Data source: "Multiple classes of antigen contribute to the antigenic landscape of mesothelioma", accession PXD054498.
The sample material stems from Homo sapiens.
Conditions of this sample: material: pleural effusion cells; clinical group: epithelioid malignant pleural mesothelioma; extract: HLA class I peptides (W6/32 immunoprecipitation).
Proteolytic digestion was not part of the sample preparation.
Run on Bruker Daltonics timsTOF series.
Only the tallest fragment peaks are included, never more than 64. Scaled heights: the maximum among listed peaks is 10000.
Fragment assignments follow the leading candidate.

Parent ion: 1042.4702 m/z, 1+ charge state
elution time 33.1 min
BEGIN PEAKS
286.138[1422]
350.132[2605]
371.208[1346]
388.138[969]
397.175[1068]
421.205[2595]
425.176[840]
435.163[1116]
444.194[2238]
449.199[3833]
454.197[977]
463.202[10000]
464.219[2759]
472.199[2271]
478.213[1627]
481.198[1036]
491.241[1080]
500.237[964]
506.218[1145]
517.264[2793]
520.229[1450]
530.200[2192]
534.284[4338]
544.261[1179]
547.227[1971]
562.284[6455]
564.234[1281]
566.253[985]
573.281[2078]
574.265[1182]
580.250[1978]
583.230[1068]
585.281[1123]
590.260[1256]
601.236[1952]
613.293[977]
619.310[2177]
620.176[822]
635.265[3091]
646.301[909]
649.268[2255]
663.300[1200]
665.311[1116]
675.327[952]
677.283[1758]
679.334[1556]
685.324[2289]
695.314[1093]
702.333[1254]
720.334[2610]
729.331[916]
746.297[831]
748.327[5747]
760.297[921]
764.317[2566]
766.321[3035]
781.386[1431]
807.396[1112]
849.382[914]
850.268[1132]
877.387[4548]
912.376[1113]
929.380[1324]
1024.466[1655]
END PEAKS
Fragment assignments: 481.20 -> y4, 580.25 -> y5 +V, 695.31 -> y6 +D, 766.32 -> y7 +A, 929.38 -> y8 +Y, 463.20 -> b4, 562.28 -> b5 +V, 619.31 -> b6 +G, 748.33 -> b7 +E, 877.39 -> b8 +E, 677.28 -> y6-H2O, 544.26 -> b5-H2O, 534.28 -> a5, 849.38 -> a8, 1024.47 -> p-H2O, 286.14 -> ADV internal, 350.13 -> YAD internal, 449.20 -> YADV internal
First choice: IYADVGEEF
Certainty: very strong, 99%
Modified residues: none
Theoretical neutral mass: 1041.4655 Da
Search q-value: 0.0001
Protein: Cleavage and polyadenylation specificity factor subunit 6 (CPSF6, Q16630)
Residues: 10-18
Species: Homo sapiens
Stretches of unproven order: none